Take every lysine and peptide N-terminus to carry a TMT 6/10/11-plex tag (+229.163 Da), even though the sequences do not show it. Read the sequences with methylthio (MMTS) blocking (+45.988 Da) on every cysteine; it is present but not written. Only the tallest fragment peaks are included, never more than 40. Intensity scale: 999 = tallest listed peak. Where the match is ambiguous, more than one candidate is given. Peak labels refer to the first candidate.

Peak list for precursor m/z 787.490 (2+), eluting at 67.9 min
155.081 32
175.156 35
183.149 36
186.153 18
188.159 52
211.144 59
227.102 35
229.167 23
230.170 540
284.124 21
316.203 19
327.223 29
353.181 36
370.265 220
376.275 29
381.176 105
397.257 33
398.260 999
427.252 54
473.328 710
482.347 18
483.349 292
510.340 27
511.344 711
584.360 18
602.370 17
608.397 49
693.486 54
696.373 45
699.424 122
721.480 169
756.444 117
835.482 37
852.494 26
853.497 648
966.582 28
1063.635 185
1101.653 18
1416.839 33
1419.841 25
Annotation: int(PG) at 155.081, int(IP-CO) at 183.149, int(IP) at 211.144, int(PE) at 227.102, cleaved tag at 230.170, int(GPE) at 284.124, b1 at 327.223, a2 at 370.265, y1 at 376.275, int(PGPE) at 381.176, b2 at 398.260, y6^2 at 427.252, y2 at 473.328, a3 at 483.349, b3 at 511.344, y3-H2O at 584.360, y3 at 602.370, b4 at 608.397, a5 at 693.486, y4 at 699.424, b5 at 721.480, y5 at 756.444, y6-H2O at 835.482, y6 at 853.497, y7 at 966.582, y8 at 1063.635, b9 at 1101.653
Best candidate: PAIPLPGPEPK (confidence 99%)
Modifications: only the fixed ones; Monoisotopic mass: 1572.9645 Da; Intensity explained: 93%; Protein: Titin (O97770); Position in protein: 101-111; Taxon: Oryctolagus cuniculus; Observed mass: 1572.965 Da; Residues the ladder does not order: none

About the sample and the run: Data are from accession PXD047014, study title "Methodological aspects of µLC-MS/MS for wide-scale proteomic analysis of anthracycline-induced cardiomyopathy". Material from Oryctolagus cuniculus was analysed. The sample: strain: New Zealand White; material: left ventricular myocardium; tmt channels: daunorubicin-treated and saline control, 3 animals each. Digestion protease: trypsin. Data were collected with HCD fragmentation on Q Exactive.